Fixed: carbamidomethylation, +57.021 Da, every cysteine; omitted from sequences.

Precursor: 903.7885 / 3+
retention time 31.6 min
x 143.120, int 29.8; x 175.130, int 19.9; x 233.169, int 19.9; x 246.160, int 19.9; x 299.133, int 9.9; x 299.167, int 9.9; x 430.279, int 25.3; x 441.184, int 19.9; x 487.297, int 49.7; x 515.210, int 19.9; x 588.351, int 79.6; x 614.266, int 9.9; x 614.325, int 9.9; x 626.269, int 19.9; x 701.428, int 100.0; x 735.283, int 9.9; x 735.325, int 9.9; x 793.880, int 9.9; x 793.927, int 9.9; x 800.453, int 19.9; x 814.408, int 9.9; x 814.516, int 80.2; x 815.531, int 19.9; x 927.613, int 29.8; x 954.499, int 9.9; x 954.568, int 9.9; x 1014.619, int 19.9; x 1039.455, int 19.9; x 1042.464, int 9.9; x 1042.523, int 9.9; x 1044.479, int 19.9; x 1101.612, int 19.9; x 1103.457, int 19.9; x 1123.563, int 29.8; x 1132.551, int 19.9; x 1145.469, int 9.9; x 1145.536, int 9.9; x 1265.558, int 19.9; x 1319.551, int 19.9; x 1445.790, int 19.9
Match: LFNAPASGCGSTTSGGTESLLLTGLAAR (90%)
Chemical formula: C114H189N33O41S; Precursor mass error: -0.1 ppm; Backbone bonds with an ion: 11 of 27; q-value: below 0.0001; Neutral mass: 2708.344 Da; Order taken from the database: L1-A4, P5-A6, S7-T13, S14-E18, L25-A26, A27-R28
Peak labels: {"a(2)+": 233.17, "y(2)+": 246.16, "y(4)+": 430.28, "y(5)+": 487.30, "y(6)+": 588.35, "b(6)+": 614.33, "y(7)+": 701.43, "y(8)+": 814.52, "y(9)+": 927.61, "y(10)+": 1014.62, "y(24)-H2O++": 1123.56, "y(24)++": 1132.55, "y(15)+": 1445.79}

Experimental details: Sample details: organism: Schwanniomyces etchellsii; strain: CECT 11406; material: yeast cells. Enzymatic digestion was performed using trypsin. The instrument was TripleTOF 6600+.